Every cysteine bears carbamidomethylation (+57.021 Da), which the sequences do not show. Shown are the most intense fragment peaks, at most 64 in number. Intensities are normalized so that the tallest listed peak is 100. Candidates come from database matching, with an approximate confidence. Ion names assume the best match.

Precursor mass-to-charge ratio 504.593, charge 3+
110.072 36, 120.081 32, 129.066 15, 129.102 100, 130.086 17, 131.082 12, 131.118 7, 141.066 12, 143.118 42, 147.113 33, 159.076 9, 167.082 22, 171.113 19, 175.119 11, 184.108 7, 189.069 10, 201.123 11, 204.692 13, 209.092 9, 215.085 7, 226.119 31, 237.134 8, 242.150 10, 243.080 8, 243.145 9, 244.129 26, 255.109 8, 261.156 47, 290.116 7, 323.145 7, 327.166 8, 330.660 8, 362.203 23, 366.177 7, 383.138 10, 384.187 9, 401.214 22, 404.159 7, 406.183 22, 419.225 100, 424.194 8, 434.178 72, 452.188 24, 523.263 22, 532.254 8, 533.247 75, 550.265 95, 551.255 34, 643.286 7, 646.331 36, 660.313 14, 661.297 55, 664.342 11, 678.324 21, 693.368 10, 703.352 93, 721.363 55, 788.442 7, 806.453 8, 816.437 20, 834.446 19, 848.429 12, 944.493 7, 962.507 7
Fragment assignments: 147.113: y1 +K | 261.156: y2 +N | 131.082: y2++ | 362.203: y3 +T | 419.225: y4 +G | 550.265: y5 +M | 678.324: y6 +Q | 848.429: y8 +GL | 452.188: b4 | 551.255: b5 +V | 664.342: b6 +I | 721.363: b7 +G | 834.446: b8 +L | 962.507: b9 +Q | 129.102: y1-H2O | 130.086: y1-NH3 | 243.145: y2-H2O | 244.129: y2-NH3 | 401.214: y4-H2O | 532.254: y5-H2O | 660.313: y6-H2O | 661.297: y6-NH3 | 330.660: y6-H2O++ | 434.178: b4-H2O | 533.247: b5-H2O | 646.331: b6-H2O | 703.352: b7-H2O | 816.437: b8-H2O | 944.493: b9-H2O | 159.076: a2 | 424.194: a4 | 523.263: a5 | 693.368: a7 | 806.453: a8 | 143.118: internal IG-CO | 171.113: internal IG | 189.069: internal MG | 237.134: internal HV | 242.150: internal LQ | 290.116: internal MGT | 323.145: internal GQH | 404.159: internal MGTN | 110.072: immonium H
Peptide call: EGQHVIGLQMGTNK (almost certain)
Chemical formula: C63H106N20O21S; Intensity explained: 83%; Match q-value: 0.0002; Observed mass: 1510.757 Da

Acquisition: The protease used was trypsin. Measured on Q Exactive.